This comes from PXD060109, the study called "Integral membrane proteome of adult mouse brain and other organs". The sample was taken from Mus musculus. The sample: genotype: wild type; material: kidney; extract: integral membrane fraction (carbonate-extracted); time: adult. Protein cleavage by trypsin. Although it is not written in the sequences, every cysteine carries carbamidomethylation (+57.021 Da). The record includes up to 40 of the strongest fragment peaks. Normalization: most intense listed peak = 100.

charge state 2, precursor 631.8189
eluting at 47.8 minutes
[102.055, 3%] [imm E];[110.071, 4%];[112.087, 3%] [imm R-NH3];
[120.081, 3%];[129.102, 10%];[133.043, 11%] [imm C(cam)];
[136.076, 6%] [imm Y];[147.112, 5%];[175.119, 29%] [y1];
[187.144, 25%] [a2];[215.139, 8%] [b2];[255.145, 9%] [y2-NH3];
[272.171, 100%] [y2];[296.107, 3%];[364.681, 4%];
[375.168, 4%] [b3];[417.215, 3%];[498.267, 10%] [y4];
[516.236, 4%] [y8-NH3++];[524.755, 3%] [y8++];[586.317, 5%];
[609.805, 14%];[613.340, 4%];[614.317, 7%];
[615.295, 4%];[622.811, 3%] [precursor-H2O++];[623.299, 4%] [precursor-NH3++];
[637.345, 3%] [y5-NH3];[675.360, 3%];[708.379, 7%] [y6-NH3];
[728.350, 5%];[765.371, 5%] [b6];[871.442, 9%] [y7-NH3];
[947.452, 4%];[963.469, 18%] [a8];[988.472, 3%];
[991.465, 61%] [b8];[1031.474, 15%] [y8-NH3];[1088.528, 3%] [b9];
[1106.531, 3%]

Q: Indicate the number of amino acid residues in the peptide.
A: The peptide has 10 residues.

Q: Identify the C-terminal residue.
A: Arginine, symbol R.

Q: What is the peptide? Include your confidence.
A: TLCYARPEPR [high]

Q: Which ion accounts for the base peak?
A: m/z 272.171 is labelled y2, which refers to the last 2 residues (PR), charge 1+.

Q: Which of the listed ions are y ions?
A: y1, y2, y4 and y8.